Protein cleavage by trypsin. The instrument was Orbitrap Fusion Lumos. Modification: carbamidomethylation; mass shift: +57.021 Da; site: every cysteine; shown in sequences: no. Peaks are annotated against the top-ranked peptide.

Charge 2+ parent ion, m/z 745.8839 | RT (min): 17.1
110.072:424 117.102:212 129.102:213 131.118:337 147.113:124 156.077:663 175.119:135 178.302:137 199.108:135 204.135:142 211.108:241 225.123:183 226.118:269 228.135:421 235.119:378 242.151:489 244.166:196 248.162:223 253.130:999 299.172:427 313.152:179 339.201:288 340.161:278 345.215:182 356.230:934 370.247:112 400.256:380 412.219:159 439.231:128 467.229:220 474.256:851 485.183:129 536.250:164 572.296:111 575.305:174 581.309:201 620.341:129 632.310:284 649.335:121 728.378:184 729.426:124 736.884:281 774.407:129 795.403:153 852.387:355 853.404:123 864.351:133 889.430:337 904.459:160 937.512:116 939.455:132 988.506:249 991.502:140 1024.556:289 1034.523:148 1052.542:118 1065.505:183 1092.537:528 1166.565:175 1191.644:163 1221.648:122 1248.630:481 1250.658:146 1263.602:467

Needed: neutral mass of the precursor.
1489.753 Da. Working: subtract the proton mass 1.00728 from the m/z, then multiply by 2.

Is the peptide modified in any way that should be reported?
None.

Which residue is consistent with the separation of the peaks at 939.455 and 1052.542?
The match is leucine or isoleucine (L/I): gap 113.087, residue mass 113.084.

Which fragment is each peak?
156.077 → y1
253.130 → y2
340.161 → y3
439.231 → y4
937.512 → y9
1024.556 → y10
581.309 → y11^2
467.229 → b4
795.403 → b7
939.455 → b9
1052.542 → b10
235.119 → y2-H2O
572.296 → y11-H2O^2
536.250 → b5-H2O
649.335 → b6-H2O
1034.523 → b10-H2O
736.884 → precursor-H2O^2
299.172 → internal IQG
110.072 → immonium H

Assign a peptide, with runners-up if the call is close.
- ESIHSIQGSIVSPH [98%]